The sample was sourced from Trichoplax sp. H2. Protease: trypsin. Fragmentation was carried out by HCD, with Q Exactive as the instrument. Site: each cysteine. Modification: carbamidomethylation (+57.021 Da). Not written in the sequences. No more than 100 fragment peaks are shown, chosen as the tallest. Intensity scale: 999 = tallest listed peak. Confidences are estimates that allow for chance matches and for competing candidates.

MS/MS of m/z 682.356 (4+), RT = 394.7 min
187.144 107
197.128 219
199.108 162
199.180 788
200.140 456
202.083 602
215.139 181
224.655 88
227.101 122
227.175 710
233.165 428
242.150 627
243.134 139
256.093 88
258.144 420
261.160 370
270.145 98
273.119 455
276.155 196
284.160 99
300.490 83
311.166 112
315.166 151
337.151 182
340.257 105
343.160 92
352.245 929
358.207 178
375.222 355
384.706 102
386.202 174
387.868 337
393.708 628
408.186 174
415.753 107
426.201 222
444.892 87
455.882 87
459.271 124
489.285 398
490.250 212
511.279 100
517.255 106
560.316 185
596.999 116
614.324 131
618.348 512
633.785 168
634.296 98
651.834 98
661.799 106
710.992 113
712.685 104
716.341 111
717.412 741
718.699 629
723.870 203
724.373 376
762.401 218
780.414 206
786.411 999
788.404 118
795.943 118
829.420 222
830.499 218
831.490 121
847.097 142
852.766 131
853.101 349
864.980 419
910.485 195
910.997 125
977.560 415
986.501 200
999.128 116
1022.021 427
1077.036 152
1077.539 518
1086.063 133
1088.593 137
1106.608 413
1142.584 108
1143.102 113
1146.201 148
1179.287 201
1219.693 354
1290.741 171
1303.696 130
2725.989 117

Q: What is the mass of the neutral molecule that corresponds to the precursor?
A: With 1.00728 as the proton mass, (m/z − 1.00728) × 4 = 2725.395 Da.

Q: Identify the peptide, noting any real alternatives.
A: GLASNIQADEHSNVAIEFIVKDVEK
Assignment confidence: 99%

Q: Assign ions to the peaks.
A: b3 at 242.15, y2-H2O at 258.14, internal ASN at 273.12, y2 at 276.16, b4-H2O at 311.17, internal SNI at 315.17, y3 at 375.22, internal LASN at 386.20, y7 2+ at 415.75, b5-NH3 at 426.20, y8 2+ at 489.29, y4 at 490.25, y5 at 618.35, y6 at 717.41, y19 3+ at 724.37, y14 2+ at 795.94, y7 at 830.50, y23 3+ at 852.77, y23 3+ isotope at 853.10, y8 at 977.56, y17 2+ at 986.50, y18 2+ at 1022.02, y19-H2O 2+ at 1077.04, y19-NH3 2+ at 1077.54, y19 2+ at 1086.06, y9-H2O at 1088.59, y9 at 1106.61, y20 2+ at 1142.58, y10 at 1219.69, y11 at 1290.74

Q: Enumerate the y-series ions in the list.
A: y2, y3, y4, y5, y6, y7, y8, y9, y10, y11, y14, y17, y18, y19, y20 and y23.

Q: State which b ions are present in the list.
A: b3.